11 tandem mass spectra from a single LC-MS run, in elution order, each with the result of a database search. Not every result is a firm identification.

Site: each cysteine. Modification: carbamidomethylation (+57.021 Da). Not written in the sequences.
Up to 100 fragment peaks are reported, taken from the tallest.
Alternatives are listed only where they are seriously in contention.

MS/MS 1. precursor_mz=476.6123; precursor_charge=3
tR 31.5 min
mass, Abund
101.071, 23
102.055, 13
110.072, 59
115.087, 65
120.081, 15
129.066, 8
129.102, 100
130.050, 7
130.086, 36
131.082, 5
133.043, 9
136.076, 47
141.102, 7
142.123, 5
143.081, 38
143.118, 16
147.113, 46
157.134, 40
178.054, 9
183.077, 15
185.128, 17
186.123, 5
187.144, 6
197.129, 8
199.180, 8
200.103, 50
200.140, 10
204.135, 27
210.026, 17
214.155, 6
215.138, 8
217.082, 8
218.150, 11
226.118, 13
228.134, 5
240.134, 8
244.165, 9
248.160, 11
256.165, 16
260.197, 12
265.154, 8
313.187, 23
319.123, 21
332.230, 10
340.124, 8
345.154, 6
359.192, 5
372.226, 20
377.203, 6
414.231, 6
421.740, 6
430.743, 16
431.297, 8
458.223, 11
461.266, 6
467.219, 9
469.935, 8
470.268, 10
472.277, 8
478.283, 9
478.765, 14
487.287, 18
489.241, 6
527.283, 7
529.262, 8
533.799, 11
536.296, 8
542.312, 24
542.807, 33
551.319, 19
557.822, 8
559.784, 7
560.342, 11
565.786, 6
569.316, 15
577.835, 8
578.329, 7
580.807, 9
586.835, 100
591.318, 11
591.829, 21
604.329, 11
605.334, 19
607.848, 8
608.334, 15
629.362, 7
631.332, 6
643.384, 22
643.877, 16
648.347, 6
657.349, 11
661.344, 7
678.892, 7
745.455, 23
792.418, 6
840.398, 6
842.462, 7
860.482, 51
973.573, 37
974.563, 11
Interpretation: AAIAQLN[Deamidated]GKEVKGK
Certainty: high
Calculated monoisotopic mass: 1426.8144 Da
Error: +0.5 ppm
From protein: RNA-binding protein 14 (RBM14, Q96PK6)
Species: Homo sapiens
Order not fixed by the main ion series: G8-K9
Annotation: y1 (147.113), y2 (204.135), y3 (332.230), y4 (431.297), y5 (560.342), y7 (745.455), y8 (860.482), y8^2 (430.743), y9 (973.573), y9^2 (487.287), y10^2 (551.319), y11^2 (586.835), y12^2 (643.384), y13^2 (678.892), b2 (143.081), b3 (256.165), y1-H2O (129.102), y1-NH3 (130.086), y2-H2O (186.123), y8-H2O (842.462), y8-H2O^2 (421.740), y9-H2O^2 (478.283), y10-H2O^2 (542.312), y10-NH3^2 (542.807), y11-H2O^2 (577.835), y11-NH3^2 (578.329), b12-NH3^2 (604.329), a2 (115.087), internal AI-CO (157.134), internal AI (185.128), internal AQ (200.103), internal IAQ (313.187), imm(Q) (101.071), imm(E) (102.055)

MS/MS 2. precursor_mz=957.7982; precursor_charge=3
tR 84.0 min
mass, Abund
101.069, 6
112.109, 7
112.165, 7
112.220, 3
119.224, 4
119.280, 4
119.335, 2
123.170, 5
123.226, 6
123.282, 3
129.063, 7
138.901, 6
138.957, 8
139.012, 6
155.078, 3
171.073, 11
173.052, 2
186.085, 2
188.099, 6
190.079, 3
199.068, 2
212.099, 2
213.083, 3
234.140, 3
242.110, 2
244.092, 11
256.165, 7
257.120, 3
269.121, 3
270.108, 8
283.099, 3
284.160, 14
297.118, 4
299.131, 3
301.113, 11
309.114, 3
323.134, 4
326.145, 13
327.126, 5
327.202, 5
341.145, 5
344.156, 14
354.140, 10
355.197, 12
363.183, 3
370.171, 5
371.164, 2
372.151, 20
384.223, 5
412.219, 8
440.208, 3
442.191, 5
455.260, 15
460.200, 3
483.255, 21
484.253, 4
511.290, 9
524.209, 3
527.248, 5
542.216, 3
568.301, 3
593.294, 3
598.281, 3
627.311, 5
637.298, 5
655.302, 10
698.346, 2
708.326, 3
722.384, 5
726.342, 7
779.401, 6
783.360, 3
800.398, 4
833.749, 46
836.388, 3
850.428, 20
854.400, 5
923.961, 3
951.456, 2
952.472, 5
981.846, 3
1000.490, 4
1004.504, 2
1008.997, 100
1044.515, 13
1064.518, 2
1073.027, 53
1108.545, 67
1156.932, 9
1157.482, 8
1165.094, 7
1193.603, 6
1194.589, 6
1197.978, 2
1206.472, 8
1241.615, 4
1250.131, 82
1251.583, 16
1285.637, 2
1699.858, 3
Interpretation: not identified

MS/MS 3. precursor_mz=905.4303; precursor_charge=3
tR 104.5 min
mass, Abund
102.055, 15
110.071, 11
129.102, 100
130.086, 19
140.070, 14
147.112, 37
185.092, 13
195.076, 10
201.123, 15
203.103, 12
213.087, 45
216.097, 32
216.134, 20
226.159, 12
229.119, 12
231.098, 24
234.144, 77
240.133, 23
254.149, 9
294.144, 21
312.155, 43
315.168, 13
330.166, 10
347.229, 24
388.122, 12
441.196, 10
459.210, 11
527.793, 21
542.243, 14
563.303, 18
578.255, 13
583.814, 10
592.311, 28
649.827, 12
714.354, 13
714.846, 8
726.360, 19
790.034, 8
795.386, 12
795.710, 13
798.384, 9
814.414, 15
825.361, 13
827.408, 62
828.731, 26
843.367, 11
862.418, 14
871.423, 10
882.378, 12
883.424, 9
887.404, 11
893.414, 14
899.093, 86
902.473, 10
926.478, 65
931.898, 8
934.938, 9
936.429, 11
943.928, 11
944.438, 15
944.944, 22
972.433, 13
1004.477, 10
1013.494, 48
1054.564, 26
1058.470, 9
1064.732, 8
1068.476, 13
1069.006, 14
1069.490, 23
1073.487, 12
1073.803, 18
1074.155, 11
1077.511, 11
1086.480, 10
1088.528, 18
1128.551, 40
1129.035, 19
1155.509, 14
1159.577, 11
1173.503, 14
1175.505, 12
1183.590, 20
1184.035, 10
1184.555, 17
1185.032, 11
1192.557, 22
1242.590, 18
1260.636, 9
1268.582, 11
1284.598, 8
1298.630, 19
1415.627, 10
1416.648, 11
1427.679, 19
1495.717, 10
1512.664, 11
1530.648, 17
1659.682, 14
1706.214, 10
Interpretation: ETVETQHFNSIEDEKVTYSEISK picked at isotope +1
Certainty: high
Calculated monoisotopic mass: 2712.2766 Da
From protein: Ankyrin-3 (ANK3, Q12955)
Species: Homo sapiens
Order not fixed by the main ion series: E1-T2, S19-E20
Annotation: y1 (147.112), y2 (234.144), y3 (347.229), y5 (563.303), y6 (726.360), y7 (827.408), y8 (926.478), y9 (1054.564), y9^2 (527.793), y10^2 (592.311), y11 (1298.630), y11^2 (649.827), y12 (1427.679), y12^2 (714.354), y14^2 (814.414), y15^2 (871.423), y16^2 (944.944), y17^2 (1013.494), y18^2 (1077.511), y20^2 (1192.557), b2 (231.098), b3 (330.166), b4 (459.210), b7 (825.361), b8 (972.433), b9 (1086.480), b10 (1173.503), b12 (1415.627), b13 (1530.648), b14 (1659.682), b16^2 (943.928), b20^2 (1184.035), y1-H2O (129.102), y1-NH3 (130.086), y2-H2O (216.134), y15-H2O^2 (862.418), y16-NH3^2 (936.429), y17-H2O^2 (1004.477), y18-NH3^2 (1069.006), b2-H2O (213.087), b3-H2O (312.155), b4-H2O (441.196), b5-H2O (542.243), b9-H2O (1068.476), b10-H2O (1155.509), b10-H2O^2 (578.255), b11-H2O (1268.582), b13-H2O (1512.664), b16-H2O^2 (934.938), b20-NH3^2 (1175.505), a1 (102.055), a2 (203.103), a8 (944.438), precursor-H2O^3 (899.093), internal TV (201.123), internal VE (229.119), imm(H) (110.071)

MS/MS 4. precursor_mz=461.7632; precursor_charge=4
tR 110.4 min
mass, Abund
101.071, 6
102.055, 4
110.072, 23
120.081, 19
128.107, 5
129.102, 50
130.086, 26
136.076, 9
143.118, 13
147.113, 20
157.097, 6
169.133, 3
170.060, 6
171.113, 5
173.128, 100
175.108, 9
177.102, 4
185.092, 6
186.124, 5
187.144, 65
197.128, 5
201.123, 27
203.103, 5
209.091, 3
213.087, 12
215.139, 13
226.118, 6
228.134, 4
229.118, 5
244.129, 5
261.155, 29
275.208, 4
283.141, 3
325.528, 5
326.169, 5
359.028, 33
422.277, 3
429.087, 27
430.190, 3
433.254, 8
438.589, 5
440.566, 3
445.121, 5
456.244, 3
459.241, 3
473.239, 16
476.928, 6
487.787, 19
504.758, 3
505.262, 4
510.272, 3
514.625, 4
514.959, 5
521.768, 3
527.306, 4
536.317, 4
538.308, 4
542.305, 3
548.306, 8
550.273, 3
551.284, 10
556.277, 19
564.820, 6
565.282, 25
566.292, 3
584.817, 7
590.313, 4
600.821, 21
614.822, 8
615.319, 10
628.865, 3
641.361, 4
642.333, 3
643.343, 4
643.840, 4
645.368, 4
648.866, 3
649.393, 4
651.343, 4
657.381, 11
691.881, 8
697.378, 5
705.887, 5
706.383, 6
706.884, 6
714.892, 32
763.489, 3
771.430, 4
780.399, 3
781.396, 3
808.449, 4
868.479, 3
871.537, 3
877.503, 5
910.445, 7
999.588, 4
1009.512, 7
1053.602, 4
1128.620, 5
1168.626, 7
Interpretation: SLTIN[Deamidated]GKEQLLRLDNK picked at isotope +1
Certainty: fairly high
Calculated monoisotopic mass: 1842.0211 Da
From protein: Isoform B of DnaJ homolog subfamily B member 6 (DNAJB6, O75190-2)
Species: Homo sapiens
Order not fixed by the main ion series: S1-L2, R12-D14
Annotation: y1 (147.113), y2 (261.155), y5 (645.368), y7 (871.537), y8 (999.588), y9 (1128.620), y9^2 (564.820), y10^2 (628.865), y11^2 (657.381), y11^3 (438.589), y12^2 (714.892), y12^3 (476.928), y13^2 (771.430), y13^3 (514.625), y14^3 (548.306), b2 (201.123), y1-H2O (129.102), y1-NH3 (130.086), y2-NH3 (244.129), y11-NH3^2 (648.866), y12-H2O^2 (705.887), y12-NH3^2 (706.383), b7-H2O (697.378), a2 (173.128), internal N[Deamidated]GKE (430.190), imm(Q) (101.071), imm(E) (102.055), y13^3 isotope (514.959), y12-NH3^2 isotope (706.884)

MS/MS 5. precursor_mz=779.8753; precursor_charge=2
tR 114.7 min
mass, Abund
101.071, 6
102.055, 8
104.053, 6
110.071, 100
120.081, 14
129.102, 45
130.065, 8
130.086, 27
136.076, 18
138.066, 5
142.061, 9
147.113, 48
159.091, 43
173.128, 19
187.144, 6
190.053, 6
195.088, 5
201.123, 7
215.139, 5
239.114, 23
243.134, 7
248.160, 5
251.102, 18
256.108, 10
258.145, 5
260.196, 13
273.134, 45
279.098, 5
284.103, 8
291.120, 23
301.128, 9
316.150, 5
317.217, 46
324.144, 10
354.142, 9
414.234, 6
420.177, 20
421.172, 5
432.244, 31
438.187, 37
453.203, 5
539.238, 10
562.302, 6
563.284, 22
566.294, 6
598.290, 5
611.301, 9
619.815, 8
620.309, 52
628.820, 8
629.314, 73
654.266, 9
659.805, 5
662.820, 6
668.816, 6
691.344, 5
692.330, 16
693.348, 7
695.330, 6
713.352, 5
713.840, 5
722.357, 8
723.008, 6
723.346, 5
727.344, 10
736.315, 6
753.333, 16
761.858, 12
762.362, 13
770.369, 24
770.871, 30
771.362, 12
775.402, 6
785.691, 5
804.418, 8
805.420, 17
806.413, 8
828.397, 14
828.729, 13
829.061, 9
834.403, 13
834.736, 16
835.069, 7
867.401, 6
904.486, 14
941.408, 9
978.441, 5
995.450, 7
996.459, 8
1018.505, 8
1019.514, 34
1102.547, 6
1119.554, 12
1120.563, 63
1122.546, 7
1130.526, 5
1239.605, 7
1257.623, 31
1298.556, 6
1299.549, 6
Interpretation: NWHTDVIEMN[Deamidated]GIK picked at isotope +1
Certainty: fairly high
Calculated monoisotopic mass: 1556.7293 Da
From protein: Active breakpoint cluster region-related protein (ABR, Q12979)
Species: Homo sapiens
Order not fixed by the main ion series: none
Annotation: y1 (147.113), y2 (260.196), y3 (317.217), y4 (432.244), y5 (563.284), y6 (692.330), y7 (805.420), y8 (904.486), y9 (1019.514), y10 (1120.563), y11 (1257.623), y11^2 (629.314), y12^2 (722.357), b2 (301.128), b3 (438.187), b4 (539.238), b5 (654.266), b6 (753.333), b8 (995.450), b11 (1298.556), y1-H2O (129.102), y1-NH3 (130.086), y4-H2O (414.234), y10-H2O (1102.547), y11-H2O (1239.605), y11-H2O^2 (620.309), y12-H2O^2 (713.352), y12-NH3^2 (713.840), b2-NH3 (284.103), b3-H2O (420.177), b6-NH3 (736.315), b8-NH3 (978.441), a2 (273.134), precursor-H2O^2 (770.369), precursor-NH3^2 (770.871), internal IE-CO (215.139), internal HT (239.114), internal IE (243.134), internal TDV (316.150), internal WH (324.144), internal HTD (354.142), imm(E) (102.055), imm(M) (104.053), imm(H) (110.071), imm(W) (159.091), b8 isotope (996.459), b11 isotope (1299.549)

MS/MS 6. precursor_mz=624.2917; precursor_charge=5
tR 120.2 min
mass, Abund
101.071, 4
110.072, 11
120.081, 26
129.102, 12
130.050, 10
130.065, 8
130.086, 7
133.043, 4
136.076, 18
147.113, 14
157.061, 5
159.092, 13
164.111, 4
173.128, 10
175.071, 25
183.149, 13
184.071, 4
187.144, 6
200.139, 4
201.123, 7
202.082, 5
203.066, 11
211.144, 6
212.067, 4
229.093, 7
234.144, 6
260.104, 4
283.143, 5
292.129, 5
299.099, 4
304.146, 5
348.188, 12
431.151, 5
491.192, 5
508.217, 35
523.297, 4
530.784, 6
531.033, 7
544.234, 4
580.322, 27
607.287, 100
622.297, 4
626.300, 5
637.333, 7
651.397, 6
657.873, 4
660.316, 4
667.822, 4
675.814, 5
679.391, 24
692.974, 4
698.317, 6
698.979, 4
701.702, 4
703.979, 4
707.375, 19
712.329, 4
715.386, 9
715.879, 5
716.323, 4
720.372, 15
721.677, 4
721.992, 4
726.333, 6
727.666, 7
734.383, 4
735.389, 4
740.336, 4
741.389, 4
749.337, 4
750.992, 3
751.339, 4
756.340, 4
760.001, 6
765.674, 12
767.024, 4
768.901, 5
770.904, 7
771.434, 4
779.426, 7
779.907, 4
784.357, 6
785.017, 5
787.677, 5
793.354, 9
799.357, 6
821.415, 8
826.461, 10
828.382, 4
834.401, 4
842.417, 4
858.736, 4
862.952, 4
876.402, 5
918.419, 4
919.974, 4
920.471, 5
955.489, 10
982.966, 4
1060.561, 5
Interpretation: DSNNLCLHFNPRFNAHGDANTIVCNSK picked at isotope +2
Certainty: fairly high
Calculated monoisotopic mass: 3114.4148 Da
From protein: Galectin-1 (LGALS1, P09382)
Species: Homo sapiens
Order not fixed by the main ion series: D1-S2, C6-L7, H8-D18
Annotation: y1 (147.113), y2 (234.144), y3 (348.188), y4 (508.217), y5 (607.287), y5^2 (304.146), y6 (720.372), y7 (821.415), y20^3 (767.024), b2 (203.066), b4 (431.151), b5 (544.234), b18^3 (703.979), b19^3 (727.666), b20^3 (765.674), b21^3 (799.357), y1-H2O (129.102), y1-NH3 (130.086), y4-NH3 (491.192), b3-H2O (299.099), b12-NH3^2 (726.333), a2 (175.071), internal SN-H2O (184.071), internal SN (202.082), internal NN (229.093), internal VC (260.104), imm(H) (110.072), imm(F) (120.081), imm(C(cam)) (133.043)

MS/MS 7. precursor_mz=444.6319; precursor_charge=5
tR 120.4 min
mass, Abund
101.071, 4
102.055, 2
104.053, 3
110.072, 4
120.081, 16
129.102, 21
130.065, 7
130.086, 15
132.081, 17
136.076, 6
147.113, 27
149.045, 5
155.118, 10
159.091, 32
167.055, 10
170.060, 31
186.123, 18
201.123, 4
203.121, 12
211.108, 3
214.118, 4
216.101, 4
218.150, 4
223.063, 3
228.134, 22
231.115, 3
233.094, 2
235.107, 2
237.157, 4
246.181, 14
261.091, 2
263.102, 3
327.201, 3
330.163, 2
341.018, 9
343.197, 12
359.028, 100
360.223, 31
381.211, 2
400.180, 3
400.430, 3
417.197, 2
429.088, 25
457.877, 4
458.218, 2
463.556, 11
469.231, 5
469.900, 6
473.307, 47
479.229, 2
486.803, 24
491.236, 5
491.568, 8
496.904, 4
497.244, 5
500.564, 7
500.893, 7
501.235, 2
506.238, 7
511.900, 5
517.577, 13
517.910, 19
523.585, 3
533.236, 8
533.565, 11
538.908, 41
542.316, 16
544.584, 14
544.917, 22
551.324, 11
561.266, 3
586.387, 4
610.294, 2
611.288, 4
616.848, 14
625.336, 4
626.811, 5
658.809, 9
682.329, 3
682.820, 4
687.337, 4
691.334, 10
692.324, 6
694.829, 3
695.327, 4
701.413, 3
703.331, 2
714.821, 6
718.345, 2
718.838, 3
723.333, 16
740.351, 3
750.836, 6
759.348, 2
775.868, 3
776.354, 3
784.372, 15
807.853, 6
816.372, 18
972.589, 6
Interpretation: WEM[Oxidation]ARHLREYQDLLNVK picked at isotope +2
Certainty: fairly high
Calculated monoisotopic mass: 2216.1161 Da
From protein: Neurofilament medium polypeptide (NEFM, P07197)
Species: Homo sapiens
Order not fixed by the main ion series: W1-Y10
Annotation: y1 (147.113), y2 (246.181), y3 (360.223), y4 (473.307), y4^2 (237.157), y5 (586.387), y6 (701.413), b10^2 (694.829), b10^3 (463.556), b11^3 (506.238), b12^2 (816.372), b12^3 (544.584), y1-H2O (129.102), y1-NH3 (130.086), y3-NH3 (343.197), b12-NH3^2 (807.853), internal LNV (327.201), imm(Q) (101.071), imm(E) (102.055), imm(M) (104.053), imm(H) (110.072), imm(Y) (136.076), imm(W) (159.091), b12^3 isotope (544.917), b10^2 isotope (695.327)

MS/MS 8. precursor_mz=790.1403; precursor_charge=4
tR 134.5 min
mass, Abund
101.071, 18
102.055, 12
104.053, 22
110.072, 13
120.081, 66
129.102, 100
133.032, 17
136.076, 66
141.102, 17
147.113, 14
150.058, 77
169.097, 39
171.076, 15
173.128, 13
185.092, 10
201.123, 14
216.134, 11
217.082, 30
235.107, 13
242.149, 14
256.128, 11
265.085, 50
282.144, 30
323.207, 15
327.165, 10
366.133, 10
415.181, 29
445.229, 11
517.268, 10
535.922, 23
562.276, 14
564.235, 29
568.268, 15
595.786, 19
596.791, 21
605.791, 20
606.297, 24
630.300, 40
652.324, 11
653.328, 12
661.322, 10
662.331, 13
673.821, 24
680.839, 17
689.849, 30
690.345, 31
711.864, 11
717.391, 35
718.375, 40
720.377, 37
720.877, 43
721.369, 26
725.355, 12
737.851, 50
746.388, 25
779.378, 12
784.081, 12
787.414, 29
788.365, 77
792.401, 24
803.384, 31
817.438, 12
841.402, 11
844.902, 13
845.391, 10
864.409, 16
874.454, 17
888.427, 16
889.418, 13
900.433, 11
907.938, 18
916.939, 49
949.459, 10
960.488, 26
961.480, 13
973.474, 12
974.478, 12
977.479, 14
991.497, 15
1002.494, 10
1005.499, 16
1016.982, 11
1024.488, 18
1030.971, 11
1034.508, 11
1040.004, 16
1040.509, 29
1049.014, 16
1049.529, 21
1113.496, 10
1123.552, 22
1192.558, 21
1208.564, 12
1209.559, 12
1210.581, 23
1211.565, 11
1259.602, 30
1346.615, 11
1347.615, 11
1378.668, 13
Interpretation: GSFSGRLSPAYSLGSLTGASPCQSPCVQRK picked at isotope +2
Certainty: high
Calculated monoisotopic mass: 3154.5288 Da
From protein: Pleckstrin homology-like domain family B member 1 (PHLDB1, Q86UU1)
Species: Homo sapiens
Order not fixed by the main ion series: G1-S8, G18-A19, P21-Q23, P25-R29
Annotation: y1 (147.113), y6 (787.414), y7 (874.454), y10 (1259.602), y10^2 (630.300), y11 (1346.615), y11^2 (673.821), y13^2 (737.851), y14^2 (788.365), y15^2 (844.902), y16^2 (888.427), y17^2 (916.939), y18^2 (973.474), y19^2 (1016.982), b8 (792.401), b9^2 (445.229), b10 (960.488), b11 (1123.552), b11^2 (562.276), b12 (1210.581), b12^2 (605.791), b13^2 (662.331), y1-H2O (129.102), y14-H2O^2 (779.378), y17-H2O^2 (907.938), b12-H2O (1192.558), b12-H2O^2 (596.791), b13-H2O^2 (653.328), b15-H2O^2 (725.355), internal SPA (256.128), imm(Q) (101.071), imm(F) (120.081), imm(Y) (136.076), b12^2 isotope (606.297), y11 isotope (1347.615)

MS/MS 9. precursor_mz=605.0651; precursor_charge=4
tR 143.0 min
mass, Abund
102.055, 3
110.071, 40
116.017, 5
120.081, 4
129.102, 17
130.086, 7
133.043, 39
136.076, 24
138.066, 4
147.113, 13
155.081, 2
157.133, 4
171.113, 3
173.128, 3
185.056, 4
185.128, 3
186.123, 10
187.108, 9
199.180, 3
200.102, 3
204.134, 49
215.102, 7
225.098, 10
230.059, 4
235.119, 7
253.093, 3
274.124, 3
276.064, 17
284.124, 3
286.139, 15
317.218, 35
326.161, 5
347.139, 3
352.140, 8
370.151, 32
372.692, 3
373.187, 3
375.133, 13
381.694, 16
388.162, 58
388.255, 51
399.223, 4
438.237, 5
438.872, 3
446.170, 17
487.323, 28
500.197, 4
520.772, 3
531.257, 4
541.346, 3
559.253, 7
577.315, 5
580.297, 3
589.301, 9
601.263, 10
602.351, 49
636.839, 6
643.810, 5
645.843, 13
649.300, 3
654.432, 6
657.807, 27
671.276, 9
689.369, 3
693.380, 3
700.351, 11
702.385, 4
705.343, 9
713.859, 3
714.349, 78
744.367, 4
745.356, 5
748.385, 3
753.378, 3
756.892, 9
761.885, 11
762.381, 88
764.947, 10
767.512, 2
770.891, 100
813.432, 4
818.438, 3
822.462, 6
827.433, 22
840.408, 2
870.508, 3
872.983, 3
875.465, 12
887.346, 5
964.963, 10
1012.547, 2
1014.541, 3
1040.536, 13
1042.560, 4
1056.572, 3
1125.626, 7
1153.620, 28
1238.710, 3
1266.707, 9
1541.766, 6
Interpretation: YSHPGETDGTRLLLICDVALGK picked at isotope +2
Certainty: high
Calculated monoisotopic mass: 2414.2264 Da
From protein: Protein mono-ADP-ribosyltransferase PARP4 (PARP4, Q9UKK3)
Species: Homo sapiens
Order not fixed by the main ion series: Y1-H3, P4-E6, G9-R11
Annotation: y1 (147.113), y2 (204.134), y3 (317.218), y4 (388.255), y5 (487.323), y6 (602.351), y7 (762.381), y7^2 (381.694), y8 (875.465), y8^2 (438.237), y14^2 (764.947), y15^2 (822.462), y16^2 (872.983), y19^2 (1014.541), b3 (388.162), b6 (671.276), b8 (887.346), b11^2 (601.263), b12^2 (657.807), b12^3 (438.872), b13^2 (714.349), b14^2 (770.891), b15^2 (827.433), b17^2 (964.963), b19^3 (700.351), y1-H2O (129.102), y1-NH3 (130.086), y2-H2O (186.123), y2-NH3 (187.108), y7-H2O (744.367), y7-NH3 (745.356), y7-H2O^2 (372.692), b3-H2O (370.151), b12-NH3^2 (649.300), b13-H2O^2 (705.343), b14-H2O^2 (761.885), internal PG (155.081), internal AL-CO (157.133), internal VA (171.113), internal AL (185.128), internal DV (215.102), internal SH (225.098), internal HP (235.119), internal IC (274.124), internal CD (276.064), internal PGE (284.124), internal DVA (286.139), internal CDV (375.133), internal DVAL (399.223), internal CDVA (446.170), internal PGETD (500.197), imm(E) (102.055), imm(H) (110.071), imm(C(cam)) (133.043), imm(Y) (136.076)

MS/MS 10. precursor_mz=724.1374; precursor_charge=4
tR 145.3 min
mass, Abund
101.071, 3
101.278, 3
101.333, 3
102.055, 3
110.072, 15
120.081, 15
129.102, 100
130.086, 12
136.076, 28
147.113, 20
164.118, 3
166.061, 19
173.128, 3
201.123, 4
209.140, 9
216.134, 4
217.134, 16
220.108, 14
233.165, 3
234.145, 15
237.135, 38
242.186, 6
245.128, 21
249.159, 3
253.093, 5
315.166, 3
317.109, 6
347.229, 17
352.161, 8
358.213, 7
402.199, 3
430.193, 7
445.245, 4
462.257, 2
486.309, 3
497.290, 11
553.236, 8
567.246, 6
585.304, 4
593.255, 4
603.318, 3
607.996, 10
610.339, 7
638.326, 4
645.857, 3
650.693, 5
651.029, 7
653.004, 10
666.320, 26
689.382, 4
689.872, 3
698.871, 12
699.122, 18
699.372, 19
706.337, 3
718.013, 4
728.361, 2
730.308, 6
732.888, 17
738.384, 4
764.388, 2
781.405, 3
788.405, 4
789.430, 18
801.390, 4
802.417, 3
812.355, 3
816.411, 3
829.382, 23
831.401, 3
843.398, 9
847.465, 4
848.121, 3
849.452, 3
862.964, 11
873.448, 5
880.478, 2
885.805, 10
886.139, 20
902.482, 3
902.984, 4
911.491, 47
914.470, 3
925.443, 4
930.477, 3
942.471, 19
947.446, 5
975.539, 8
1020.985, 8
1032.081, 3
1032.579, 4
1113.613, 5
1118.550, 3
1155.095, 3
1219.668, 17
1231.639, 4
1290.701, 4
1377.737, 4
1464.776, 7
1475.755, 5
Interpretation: VHDSNIYIKPFLSSAPEVRIYDLSK picked at isotope +2
Certainty: high
Calculated monoisotopic mass: 2890.5229 Da
From protein: Protein phosphatase 1H (PPM1H, Q9ULR3)
Species: Homo sapiens
Order not fixed by the main ion series: S4-N5, P16-E17, V18-Y21
Annotation: y1 (147.113), y2 (234.145), y3 (347.229), y4 (462.257), y8^2 (497.290), y10 (1219.668), y10^2 (610.339), y11 (1290.701), y11^2 (645.857), y12 (1377.737), y13 (1464.776), y13^2 (732.888), y14^2 (789.430), y15^2 (862.964), y16^2 (911.491), y16^3 (607.996), y17^2 (975.539), y17^3 (650.693), y18^2 (1032.081), y19^2 (1113.613), y22^3 (847.465), y23^3 (885.805), y24^4 (698.871), b2 (237.135), b3 (352.161), b5 (553.236), b6 (666.320), b7 (829.382), b8 (942.471), y1-H2O (129.102), y1-NH3 (130.086), y2-H2O (216.134), y16-H2O^2 (902.482), y16-NH3^2 (902.984), b7-NH3 (812.355), b8-NH3 (925.443), a2 (209.140), a6 (638.326), a7 (801.390), a8 (914.470), internal LS-CO (173.128), internal LS (201.123), internal PF-CO (217.134), internal IK (242.186), internal PF (245.128), internal HD (253.093), internal SNI (315.166), internal DSN (317.109), internal PFL (358.213), internal DSNI (430.193), internal PFLS (445.245), internal IKPF (486.309), internal PFLSSA (603.318), imm(E) (102.055), imm(H) (110.072), imm(F) (120.081), imm(Y) (136.076), y17^3 isotope (651.029), y24^4 isotope (699.122), y24^4 2nd isotope (699.372), y23^3 isotope (886.139), y18^2 isotope (1032.579)

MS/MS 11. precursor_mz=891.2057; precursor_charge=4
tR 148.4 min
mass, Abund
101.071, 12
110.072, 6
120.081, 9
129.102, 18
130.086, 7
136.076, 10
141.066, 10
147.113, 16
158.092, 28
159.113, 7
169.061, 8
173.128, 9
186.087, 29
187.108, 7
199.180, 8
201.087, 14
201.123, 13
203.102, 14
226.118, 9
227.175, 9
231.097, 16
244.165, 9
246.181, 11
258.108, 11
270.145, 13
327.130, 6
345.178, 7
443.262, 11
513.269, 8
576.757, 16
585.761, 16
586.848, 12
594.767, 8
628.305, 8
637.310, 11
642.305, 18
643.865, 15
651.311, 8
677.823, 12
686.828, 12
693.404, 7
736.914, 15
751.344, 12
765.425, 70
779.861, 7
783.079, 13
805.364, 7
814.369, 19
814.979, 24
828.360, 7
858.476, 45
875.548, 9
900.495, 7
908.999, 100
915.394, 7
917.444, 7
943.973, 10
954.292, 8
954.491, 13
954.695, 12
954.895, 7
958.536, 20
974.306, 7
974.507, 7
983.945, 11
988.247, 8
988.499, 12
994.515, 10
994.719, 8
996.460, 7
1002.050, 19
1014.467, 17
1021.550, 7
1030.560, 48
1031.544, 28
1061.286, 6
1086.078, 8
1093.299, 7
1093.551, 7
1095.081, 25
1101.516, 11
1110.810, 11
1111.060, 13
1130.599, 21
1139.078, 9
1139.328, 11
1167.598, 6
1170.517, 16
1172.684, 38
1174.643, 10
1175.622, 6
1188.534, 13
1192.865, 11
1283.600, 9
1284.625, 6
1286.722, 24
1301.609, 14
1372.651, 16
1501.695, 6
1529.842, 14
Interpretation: TEQGGAHFSVSSLAEGSVTSVGSVNPAENFRVLVK picked at isotope +1
Certainty: high
Calculated monoisotopic mass: 3559.7907 Da
From protein: X-ray repair cross-complementing protein 5 (XRCC5, P13010)
Species: Homo sapiens
Order not fixed by the main ion series: T1-E2, Q3-F8, S20-V21, P26-E28, N29-L33
Annotation: y1 (147.113), y2 (246.181), y7 (875.548), y10 (1172.684), y10^2 (586.848), y11 (1286.722), y11^2 (643.865), y12^2 (693.404), y13^2 (736.914), y14 (1529.842), y14^2 (765.425), y16^2 (858.476), y17^2 (908.999), y18^2 (958.536), y19^2 (1002.050), y20^2 (1030.560), y21^2 (1095.081), y22^2 (1130.599), b2 (231.097), b8 (828.360), b9 (915.394), b10 (1014.467), b12 (1188.534), b12^2 (594.767), b13 (1301.609), b13^2 (651.311), b14 (1372.651), b14^2 (686.828), b15 (1501.695), b15^2 (751.344), b16^2 (779.861), y1-H2O (129.102), y1-NH3 (130.086), y20-H2O^2 (1021.550), y21-H2O^2 (1086.078), b10-H2O (996.460), b12-H2O (1170.517), b12-H2O^2 (585.761), b13-H2O (1283.600), b13-H2O^2 (642.305), b14-H2O^2 (677.823), b17-H2O^2 (814.369), a2 (203.102), internal QG-CO (158.092), internal SV-CO (159.113), internal SL-CO (173.128), internal QG (186.087), internal SV (187.108), internal AE (201.087), internal SL (201.123), internal EQ (258.108), internal GSVT (345.178), imm(Q) (101.071), imm(H) (110.072), imm(F) (120.081)

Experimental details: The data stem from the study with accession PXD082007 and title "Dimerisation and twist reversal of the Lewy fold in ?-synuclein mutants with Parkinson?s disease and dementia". Organism: Homo sapiens. Experimental condition: material: brain; extract: sarkosyl-insoluble fraction; clinical group: Parkinson's disease; method: label-free LC-MS/MS, Q Exactive Plus. Proteolysis was carried out with trypsin. Fragmentation mode: HCD.